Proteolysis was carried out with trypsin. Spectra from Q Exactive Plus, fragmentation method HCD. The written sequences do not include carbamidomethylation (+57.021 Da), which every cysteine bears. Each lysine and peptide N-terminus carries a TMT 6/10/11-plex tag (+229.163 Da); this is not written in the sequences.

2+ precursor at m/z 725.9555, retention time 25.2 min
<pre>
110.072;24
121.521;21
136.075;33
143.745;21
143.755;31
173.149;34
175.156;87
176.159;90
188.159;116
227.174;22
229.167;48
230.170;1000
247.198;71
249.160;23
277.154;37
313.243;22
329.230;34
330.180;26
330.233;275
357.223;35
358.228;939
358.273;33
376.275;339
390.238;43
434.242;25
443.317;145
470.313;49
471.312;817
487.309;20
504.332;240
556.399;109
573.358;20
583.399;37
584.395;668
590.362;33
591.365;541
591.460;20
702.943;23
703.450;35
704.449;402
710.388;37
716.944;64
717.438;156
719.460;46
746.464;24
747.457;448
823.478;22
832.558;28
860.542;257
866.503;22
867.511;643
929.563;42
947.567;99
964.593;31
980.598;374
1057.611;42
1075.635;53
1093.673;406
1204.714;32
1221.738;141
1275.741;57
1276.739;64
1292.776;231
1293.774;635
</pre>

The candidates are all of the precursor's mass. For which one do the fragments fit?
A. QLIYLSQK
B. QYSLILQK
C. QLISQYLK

QLIYLSQK (A). Compare the matched b and y ions: 14 for A, 6 for B and 8 for C.

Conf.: almost certain, 99%
Peak annotations: 136.075 [immonium Y], 227.174 [LI internal], 230.170 [intact tag], 249.160 [IY-CO internal], 277.154 [IY internal], 330.233 [a1], 358.228 [b1], 376.275 [y1], 390.238 [LIY internal], 443.317 [a2], 471.312 [b2], 487.309 [y2-NH3], 504.332 [y2], 556.399 [a3], 573.358 [y3-H2O], 584.395 [b3], 591.365 [y3], 704.449 [y4], 716.944 [parent-H2O²⁺], 717.438 [parent-NH3²⁺], 719.460 [a4], 747.457 [b4], 860.542 [b5], 867.511 [y5], 929.563 [b6-H2O], 947.567 [b6], 980.598 [y6], 1075.635 [b7], 1093.673 [y7]